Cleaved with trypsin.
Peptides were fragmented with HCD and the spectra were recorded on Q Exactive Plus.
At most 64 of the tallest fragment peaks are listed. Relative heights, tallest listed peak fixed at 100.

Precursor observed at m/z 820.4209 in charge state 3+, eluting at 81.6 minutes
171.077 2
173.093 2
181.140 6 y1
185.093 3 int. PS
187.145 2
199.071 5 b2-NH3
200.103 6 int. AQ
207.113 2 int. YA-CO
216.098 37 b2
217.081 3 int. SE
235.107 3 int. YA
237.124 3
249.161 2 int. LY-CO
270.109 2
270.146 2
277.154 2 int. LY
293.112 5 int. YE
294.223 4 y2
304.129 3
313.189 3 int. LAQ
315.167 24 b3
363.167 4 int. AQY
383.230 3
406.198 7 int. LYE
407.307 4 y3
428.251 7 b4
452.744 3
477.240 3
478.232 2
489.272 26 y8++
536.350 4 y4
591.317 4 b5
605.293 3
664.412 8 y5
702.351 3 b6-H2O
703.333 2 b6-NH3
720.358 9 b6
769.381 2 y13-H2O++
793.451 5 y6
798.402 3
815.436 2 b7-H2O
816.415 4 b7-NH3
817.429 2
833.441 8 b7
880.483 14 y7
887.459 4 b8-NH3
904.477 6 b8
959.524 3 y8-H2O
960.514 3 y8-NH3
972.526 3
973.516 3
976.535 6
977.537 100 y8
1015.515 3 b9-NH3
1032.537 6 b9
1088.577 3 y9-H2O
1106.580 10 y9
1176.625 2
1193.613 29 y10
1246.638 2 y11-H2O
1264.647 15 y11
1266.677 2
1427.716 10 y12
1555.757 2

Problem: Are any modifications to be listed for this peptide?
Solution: Yes. To be listed: a heavy SILAC label on R21.

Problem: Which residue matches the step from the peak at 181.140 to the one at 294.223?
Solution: The spacing of 113.083 matches leucine or isoleucine (L/I), whose residue mass is 113.084.

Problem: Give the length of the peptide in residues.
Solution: It contains 21 residues.

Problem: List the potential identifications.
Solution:
1) TNVLYELAQYASEPSEQELLR(+6) 99%